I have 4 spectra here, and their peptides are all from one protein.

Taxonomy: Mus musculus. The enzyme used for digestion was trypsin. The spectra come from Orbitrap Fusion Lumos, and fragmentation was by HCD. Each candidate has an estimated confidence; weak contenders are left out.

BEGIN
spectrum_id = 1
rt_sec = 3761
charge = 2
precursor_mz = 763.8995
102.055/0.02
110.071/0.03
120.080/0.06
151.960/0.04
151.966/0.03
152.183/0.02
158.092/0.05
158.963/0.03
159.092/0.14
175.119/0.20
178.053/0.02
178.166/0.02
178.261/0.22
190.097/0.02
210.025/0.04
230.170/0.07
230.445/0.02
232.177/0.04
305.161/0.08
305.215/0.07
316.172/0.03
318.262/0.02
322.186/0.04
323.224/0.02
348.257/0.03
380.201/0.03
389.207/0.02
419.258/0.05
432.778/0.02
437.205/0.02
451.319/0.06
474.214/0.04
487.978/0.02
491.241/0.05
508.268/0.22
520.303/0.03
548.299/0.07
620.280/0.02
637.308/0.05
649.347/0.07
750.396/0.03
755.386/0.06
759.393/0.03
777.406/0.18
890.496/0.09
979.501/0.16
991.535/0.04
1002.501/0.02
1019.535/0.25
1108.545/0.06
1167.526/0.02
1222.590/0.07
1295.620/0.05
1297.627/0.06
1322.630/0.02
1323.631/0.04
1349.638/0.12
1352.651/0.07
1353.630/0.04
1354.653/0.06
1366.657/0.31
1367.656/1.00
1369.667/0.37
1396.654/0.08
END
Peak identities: 175.119 y1 +R, 322.186 y2 +F, 508.268 y3 +W, 637.308 y4 +E, 750.396 y5 +I, 979.501 y7 +TQ, 1108.545 y8 +E, 419.258 b1 +(+304.21)-N, 548.299 b2 +E, 649.347 b3 +T, 777.406 b4 +Q, 890.496 b5 +I, 1019.535 b6 +E, 158.092 y1-NH3, 305.161 y2-NH3, 491.241 y3-NH3, 620.280 y4-NH3, 759.393 b4-H2O, 1002.501 b6-NH3, 520.303 a2, 991.535 a6, 755.386 p-NH3++, 102.055 E immonium, 120.080 F immonium, 159.092 W immonium, 305.215 cleaved tag
Best hit: (+304.21)-NETQIEWFR
Estimated probability: 0.99

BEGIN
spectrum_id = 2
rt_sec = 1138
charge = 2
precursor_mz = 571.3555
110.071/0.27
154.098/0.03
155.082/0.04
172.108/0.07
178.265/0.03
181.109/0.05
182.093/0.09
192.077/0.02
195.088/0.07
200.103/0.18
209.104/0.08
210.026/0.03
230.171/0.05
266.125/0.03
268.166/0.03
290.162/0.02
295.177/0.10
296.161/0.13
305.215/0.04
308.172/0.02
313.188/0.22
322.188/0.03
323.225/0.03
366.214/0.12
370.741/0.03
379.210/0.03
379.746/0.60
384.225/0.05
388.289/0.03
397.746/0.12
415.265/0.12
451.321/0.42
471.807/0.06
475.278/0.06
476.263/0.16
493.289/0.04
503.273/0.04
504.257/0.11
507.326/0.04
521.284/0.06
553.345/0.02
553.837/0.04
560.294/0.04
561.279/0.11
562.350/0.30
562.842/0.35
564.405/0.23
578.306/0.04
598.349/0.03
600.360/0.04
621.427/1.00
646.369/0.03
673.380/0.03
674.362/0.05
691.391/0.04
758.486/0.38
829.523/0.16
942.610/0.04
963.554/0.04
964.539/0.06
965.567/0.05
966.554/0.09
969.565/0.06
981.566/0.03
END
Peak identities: 451.321 y1 +K(+304.21), 564.405 y2 +L, 621.427 y3 +G, 758.486 y4 +H, 379.746 y4++, 829.523 y5 +A, 415.265 y5++, 942.610 y6 +L, 471.807 y6++, 507.326 y7++ +A, 200.103 b2 +QA, 313.188 b3 +L, 384.225 b4 +A, 521.284 b5 +H, 578.306 b6 +G, 691.391 b7 +L, 182.093 b2-H2O, 295.177 b3-H2O, 296.161 b3-NH3, 366.214 b4-H2O, 503.273 b5-H2O, 504.257 b5-NH3, 560.294 b6-H2O, 561.279 b6-NH3, 673.380 b7-H2O, 674.362 b7-NH3, 172.108 a2, 493.289 a5, 562.350 p-H2O++, 562.842 p-NH3++, 181.109 int AH-CO, 195.088 int HG, 209.104 int AH, 266.125 int AHG, 308.172 int HGL, 322.188 int LAH, 379.210 int LAHG, 110.071 H immonium, 305.215 cleaved tag
Best hit: QALAHGLK(+304.21)
Estimated probability: 0.99

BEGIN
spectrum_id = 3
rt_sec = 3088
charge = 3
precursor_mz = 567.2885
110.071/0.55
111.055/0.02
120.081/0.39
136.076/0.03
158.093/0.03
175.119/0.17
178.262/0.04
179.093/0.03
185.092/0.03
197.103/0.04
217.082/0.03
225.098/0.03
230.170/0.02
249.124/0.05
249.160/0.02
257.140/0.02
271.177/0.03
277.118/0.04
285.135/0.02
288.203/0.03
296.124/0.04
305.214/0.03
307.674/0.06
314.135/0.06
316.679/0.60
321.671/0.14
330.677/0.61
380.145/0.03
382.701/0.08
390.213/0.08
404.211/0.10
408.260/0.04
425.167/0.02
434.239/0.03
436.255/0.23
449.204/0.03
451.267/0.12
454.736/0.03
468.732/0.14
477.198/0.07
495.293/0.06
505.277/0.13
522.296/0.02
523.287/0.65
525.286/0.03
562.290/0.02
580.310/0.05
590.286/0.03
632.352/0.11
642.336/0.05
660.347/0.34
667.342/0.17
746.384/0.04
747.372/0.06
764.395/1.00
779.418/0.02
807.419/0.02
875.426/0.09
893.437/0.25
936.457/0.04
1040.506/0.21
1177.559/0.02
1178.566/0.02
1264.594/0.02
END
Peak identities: 175.119 y1 +R, 288.203 y2 +I, 451.267 y3 +Y, 580.310 y4 +E, 667.342 y5 +S, 764.395 y6 +P, 382.701 y6++, 893.437 y7 +E, 1040.506 y8 +F, 1177.559 y9 +H, 1264.594 y10 +S, 436.255 b1 +(+304.21)-M, 523.287 b2 +S, 660.347 b3 +H, 330.677 b3++, 807.419 b4 +F, 404.211 b4++, 936.457 b5 +E, 468.732 b5++, 158.093 y1-NH3, 271.177 y2-NH3, 434.239 y3-NH3, 746.384 y6-H2O, 747.372 y6-NH3, 875.426 y7-H2O, 505.277 b2-H2O, 642.336 b3-H2O, 321.671 b3-H2O++, 408.260 a1, 495.293 a2, 632.352 a3, 779.418 a4, 185.092 int PS, 197.103 int SH-CO, 217.082 int SE, 225.098 int SH, 249.124 int FE-CO, 257.140 int HF-CO, 277.118 int FE, 285.135 int HF, 296.124 int EPS-H2O, 314.135 int EPS, 380.145 int SEY, 477.198 int PSEY, 590.286 int PSEYI, 110.071 H immonium, 120.081 F immonium, 136.076 Y immonium, 305.214 cleaved tag, 1178.566 y9 13C
Best hit: (+304.21)-MSHFEPSEYIR
Estimated probability: 0.99

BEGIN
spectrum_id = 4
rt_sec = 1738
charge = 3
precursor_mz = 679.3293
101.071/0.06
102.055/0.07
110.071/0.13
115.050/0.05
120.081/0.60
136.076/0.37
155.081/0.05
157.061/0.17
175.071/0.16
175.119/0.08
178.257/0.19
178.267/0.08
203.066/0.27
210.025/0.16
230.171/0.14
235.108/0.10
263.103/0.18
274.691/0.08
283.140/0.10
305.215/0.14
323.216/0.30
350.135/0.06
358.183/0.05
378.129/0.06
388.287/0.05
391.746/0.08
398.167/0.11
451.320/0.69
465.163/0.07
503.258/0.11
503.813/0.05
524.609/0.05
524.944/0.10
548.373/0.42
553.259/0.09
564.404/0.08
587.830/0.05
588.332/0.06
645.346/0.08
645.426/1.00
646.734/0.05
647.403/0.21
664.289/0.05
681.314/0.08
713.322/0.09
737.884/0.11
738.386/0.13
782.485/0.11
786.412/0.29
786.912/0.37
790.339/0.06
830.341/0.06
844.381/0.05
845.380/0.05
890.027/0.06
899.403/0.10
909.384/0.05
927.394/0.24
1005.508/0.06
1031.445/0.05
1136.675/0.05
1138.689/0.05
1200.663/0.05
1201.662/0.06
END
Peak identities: 451.320 y1 +K(+304.21), 548.373 y2 +P, 274.691 y2++, 645.426 y3 +P, 323.216 y3++, 782.485 y4 +H, 391.746 y4++, 587.830 y7++ +TYQ, 645.346 y8++ +D, 737.884 y10++ +GQ, 786.412 y11++ +P, 203.066 b2 +SD, 350.135 b3 +F, 465.163 b4 +D, 175.071 a2, 155.081 int PG, 235.108 int DF-CO, 263.103 int DF, 283.140 int PGQ, 378.129 int DFD, 398.167 int DPGQ, 101.071 Q immonium, 110.071 H immonium, 120.081 F immonium, 136.076 Y immonium, 305.215 cleaved tag, 588.332 y7++ 13C, 738.386 y10++ 13C, 786.912 y11++ 13C
Best hit: SDFDPGQDTYQHPPK(+304.21)
Estimated probability: 0.99

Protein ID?
Aconitate hydratase, mitochondrial (Aco2, Q99KI0).

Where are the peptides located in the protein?
MSHFEPSEYIR (34-44), QALAHGLK (402-409), SDFDPGQDTYQHPPK (535-549), NETQIEWFR (759-767).

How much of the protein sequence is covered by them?
6% of the protein: 43 of 780 residues.